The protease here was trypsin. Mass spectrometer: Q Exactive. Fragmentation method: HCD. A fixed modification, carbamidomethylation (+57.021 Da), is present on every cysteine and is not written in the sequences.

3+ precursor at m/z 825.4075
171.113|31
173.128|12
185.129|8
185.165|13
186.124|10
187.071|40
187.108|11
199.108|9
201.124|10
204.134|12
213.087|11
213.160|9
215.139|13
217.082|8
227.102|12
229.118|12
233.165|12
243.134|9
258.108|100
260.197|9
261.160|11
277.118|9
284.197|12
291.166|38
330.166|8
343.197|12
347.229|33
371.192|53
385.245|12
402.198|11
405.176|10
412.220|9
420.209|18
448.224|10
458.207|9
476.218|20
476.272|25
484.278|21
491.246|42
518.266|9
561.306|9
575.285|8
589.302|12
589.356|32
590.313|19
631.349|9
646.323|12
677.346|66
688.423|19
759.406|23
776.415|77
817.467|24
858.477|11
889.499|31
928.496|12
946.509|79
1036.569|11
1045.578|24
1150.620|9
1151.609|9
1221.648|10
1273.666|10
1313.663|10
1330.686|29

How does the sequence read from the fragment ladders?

The precursor's neutral mass is 2473.201 Da, given m/z 825.4075 and charge 3+.

Reading from the C-terminal end, the y series starts at water plus a proton (19.018):
y2 204.134: +185.116 = perhaps G + K (order unknown)
y3 291.166: +87.032 = S
y4 420.209: +129.043 = E
y5 491.246: +71.037 = A
y6 590.313: +99.067 = V
y7 677.346: +87.033 = S
y8 776.415: +99.069 = V
y9 889.499: +113.084 = L/I
y10 1036.569: +147.070 = F
y11 1150.620: +114.051 = N
y12 1221.648: +71.028 = A
From the last y ion to the whole peptide (MH+): 1252.56 = a stretch that the mass alone does not identify

b-ion ladder, read starting at the N-terminus, from a single proton (1.007):
b? 187.071: +186.064 = perhaps W, or A + D, or E + G (order unknown)
b? 258.108: +71.037 = A
b? 371.192: +113.084 = L/I
b? 484.278: +113.086 = L/I
b? 631.349: +147.071 = F

The complement of y 1221.648 lies 622.22 from b 631.349: a stretch that the mass alone does not identify

These singly charged ions give only part of the sequence: [186.064 Da]ALLF[622.22 Da]ANFLVSVAES[185.116 Da]. Any L could be I.

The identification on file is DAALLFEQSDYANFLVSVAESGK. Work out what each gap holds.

- DA: calculated 186.064, observed 186.064
- EQSDY: calculated 622.223, observed 622.22
- GK: calculated 185.116, observed 185.116
The peptide's calculated mass is 2473.201 Da.

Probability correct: 99%
Marked peaks: 185.129 int AL | 185.165 int LV-CO | 186.124 y2-H2O+ | 187.071 b2+ | 187.108 y2-NH3+ | 204.134 y2+ | 213.160 int LV | 217.082 int ES | 233.165 int LF-CO | 258.108 b3+ | 261.160 int LF | 277.118 int FE | 291.166 y3+ | 343.197 a4+ | 371.192 b4+ | 402.198 y4-H2O+ | 405.176 int FEQ | 420.209 y4+ | 484.278 b5+ | 491.246 y5+ | 590.313 y6+ | 631.349 b6+ | 677.346 y7+ | 776.415 y8+ | 889.499 y9+ | 1036.569 y10+ | 1150.620 y11+ | 1221.648 y12+
Probable second peptide in the scan: AVITGM(+15.99)GIVSSIGNNVEEVLESLK, 3+, precursor 825.77. Ions: 171.113 b2+ | 260.197 y2+ | 284.197 b3+ | 347.229 y3+ | 385.245 b4+ | 476.272 y4+ | 589.302 b6+ | 589.356 y5+ | 646.323 b7+ | 688.423 y6+ | 759.406 b8+ | 817.467 y7+ | 858.477 b9+ | 946.509 y8+ | 1045.578 y9+ | 1273.666 y11+ | 1330.686 y12+